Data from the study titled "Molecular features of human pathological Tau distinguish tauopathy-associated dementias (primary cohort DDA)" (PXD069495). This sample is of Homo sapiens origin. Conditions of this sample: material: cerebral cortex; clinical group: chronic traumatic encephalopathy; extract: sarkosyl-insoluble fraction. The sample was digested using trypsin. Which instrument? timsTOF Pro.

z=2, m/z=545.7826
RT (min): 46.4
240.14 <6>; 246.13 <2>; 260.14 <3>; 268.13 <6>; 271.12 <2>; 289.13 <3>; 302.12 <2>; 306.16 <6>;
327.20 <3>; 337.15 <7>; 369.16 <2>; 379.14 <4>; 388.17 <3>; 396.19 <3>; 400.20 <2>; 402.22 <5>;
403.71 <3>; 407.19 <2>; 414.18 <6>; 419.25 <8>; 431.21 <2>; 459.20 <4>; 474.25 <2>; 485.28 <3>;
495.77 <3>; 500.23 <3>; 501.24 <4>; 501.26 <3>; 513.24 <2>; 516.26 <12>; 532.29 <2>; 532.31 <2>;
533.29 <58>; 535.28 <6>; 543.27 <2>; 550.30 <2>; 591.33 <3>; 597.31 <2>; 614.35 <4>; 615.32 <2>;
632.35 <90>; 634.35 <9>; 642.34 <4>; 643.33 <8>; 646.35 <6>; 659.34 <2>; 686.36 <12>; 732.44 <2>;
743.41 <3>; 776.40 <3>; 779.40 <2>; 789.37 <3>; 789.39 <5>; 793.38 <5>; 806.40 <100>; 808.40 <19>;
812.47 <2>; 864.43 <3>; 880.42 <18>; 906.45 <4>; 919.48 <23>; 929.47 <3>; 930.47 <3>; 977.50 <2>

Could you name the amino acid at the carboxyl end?
Arginine [R].

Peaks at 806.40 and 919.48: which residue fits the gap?
The gap equals 113.08 and corresponds to leucine or isoleucine (L/I), which has a residue mass of 113.08.

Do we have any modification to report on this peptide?
Yes, report propionamide on C4.

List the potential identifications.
{"GNLC[Propionamide]VNLMR": "99%"}

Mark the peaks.
y2 (306.16), y3 (419.25), y4 (533.29), y5 (632.35), y6 (806.40), y6^2+ (403.71), y7 (919.48), b4 (459.20), y2-NH3 (289.13), y3-NH3 (402.22), y4-NH3 (516.26), y5-NH3 (615.32), y6-NH3 (789.37), b3-NH3 (268.13), a4 (431.21), int(C[Propionamide]VN) (388.17)

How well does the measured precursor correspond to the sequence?
From the calculated m/z, 545.7784, an error of +7.6 ppm follows.

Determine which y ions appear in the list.
y2, y3, y4, y5, y6 and y7.